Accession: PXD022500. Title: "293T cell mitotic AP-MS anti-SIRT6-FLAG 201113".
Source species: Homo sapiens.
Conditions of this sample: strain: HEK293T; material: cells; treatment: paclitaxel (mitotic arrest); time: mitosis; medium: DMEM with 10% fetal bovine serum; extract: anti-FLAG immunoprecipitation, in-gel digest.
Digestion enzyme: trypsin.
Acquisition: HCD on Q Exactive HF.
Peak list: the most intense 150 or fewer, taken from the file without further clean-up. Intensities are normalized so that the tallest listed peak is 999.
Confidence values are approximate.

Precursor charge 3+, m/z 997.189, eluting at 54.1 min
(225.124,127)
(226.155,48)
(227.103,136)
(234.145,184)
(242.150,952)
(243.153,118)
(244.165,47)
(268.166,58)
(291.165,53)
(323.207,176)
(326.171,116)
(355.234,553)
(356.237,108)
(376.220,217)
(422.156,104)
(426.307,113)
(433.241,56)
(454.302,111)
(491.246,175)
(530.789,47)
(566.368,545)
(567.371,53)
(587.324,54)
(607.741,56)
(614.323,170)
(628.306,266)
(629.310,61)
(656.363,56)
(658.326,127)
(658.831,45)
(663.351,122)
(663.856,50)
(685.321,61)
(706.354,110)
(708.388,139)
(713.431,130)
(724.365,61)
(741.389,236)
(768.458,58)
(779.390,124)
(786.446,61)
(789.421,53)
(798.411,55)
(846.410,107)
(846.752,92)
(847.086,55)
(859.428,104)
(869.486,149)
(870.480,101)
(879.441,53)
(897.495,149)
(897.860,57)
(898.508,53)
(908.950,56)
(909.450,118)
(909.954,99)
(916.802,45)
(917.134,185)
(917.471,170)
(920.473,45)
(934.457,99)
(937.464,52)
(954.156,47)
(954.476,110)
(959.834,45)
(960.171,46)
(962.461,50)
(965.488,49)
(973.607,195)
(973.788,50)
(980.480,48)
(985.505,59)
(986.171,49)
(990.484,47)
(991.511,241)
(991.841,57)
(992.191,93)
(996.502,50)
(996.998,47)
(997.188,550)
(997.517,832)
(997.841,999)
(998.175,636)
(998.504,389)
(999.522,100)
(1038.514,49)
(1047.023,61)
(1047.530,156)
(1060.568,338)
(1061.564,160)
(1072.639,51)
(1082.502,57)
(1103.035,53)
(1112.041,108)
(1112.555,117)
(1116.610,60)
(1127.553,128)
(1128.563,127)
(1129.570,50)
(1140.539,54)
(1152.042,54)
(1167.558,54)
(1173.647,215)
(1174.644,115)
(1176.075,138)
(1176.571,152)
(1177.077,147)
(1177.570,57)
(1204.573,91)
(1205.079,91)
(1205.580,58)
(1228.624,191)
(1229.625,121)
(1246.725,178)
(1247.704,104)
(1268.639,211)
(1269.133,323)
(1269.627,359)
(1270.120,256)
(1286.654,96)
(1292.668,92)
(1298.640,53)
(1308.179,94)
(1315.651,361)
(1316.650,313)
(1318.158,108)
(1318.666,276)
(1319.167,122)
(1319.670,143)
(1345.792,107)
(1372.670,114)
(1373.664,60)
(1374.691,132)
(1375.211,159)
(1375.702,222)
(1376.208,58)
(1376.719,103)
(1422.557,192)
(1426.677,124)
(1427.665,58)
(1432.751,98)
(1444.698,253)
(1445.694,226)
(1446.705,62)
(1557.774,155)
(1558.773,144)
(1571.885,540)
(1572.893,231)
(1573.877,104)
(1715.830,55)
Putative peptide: LQLVK[Carbamidomethyl]EEYITSALESTEEKLHDAASK (prob. 35%) / LQLVKE[Carbamidomethyl]EYITSALESTEEKLHDAASK (prob. 35%)
Annotation (top candidate): 225.124 (b_2-NH3), 234.145 (y_2), 242.150 (b_2), 243.153 (b_2 isotope), 355.234 (b_3), 356.237 (b_3 isotope), 376.220 (y_4), 422.156 (int. EEY), 426.307 (a_4), 454.302 (b_4), 491.246 (y_5), 530.789 (b_8^2+), 587.324 (b_9^2+), 628.306 (y_6), 629.310 (y_6 isotope), 658.326 (y_12^2+), 658.831 (y_12^2+ isotope), 708.388 (b_12-NH3^2+), 724.365 (y_7-NH3), 741.389 (y_7), 768.458 (b_6), 779.390 (y_14^2+), 869.486 (y_8), 897.495 (b_7), 908.950 (y_17^2+), 909.450 (y_17^2+ isotope), 909.954 (y_17^2+ 2nd isotope), 916.802 (y_24^3+), 965.488 (y_18^2+), 991.511 (parent-NH3^3+), 991.841 (parent-NH3^3+ isotope), 997.188 (parent^3+), 997.517 (parent^3+ isotope), 1038.514 (y_19-NH3^2+), 1047.023 (y_19^2+), 1060.568 (b_8), 1061.564 (b_8 isotope), 1103.035 (y_20-NH3^2+), 1127.553 (y_10), 1128.563 (y_10 isotope), 1129.570 (y_10 2nd isotope), 1167.558 (y_21-NH3^2+), 1173.647 (b_9), 1174.644 (b_9 isotope), 1176.075 (y_21^2+), 1176.571 (y_21^2+ isotope), 1177.077 (y_21^2+ 2nd isotope), 1177.570 (y_21^2+ 3rd isotope), 1228.624 (y_11), 1229.625 (y_11 isotope), 1268.639 (y_22^2+), 1269.133 (y_22^2+ isotope), 1269.627 (y_22^2+ 2nd isotope), 1270.120 (y_22^2+ 3rd isotope), 1298.640 (y_12-NH3), 1315.651 (y_12), 1316.650 (y_12 isotope), 1318.158 (y_23^2+), 1318.666 (y_23^2+ isotope), 1319.167 (y_23^2+ 2nd isotope), 1319.670 (y_23^2+ 3rd isotope), 1374.691 (y_24^2+), 1426.677 (y_13-H2O), 1432.751 (b_12), 1444.698 (y_13), 1445.694 (y_13 isotope), 1446.705 (y_13 2nd isotope), 1557.774 (y_14), 1558.773 (y_14 isotope), 1715.830 (y_16)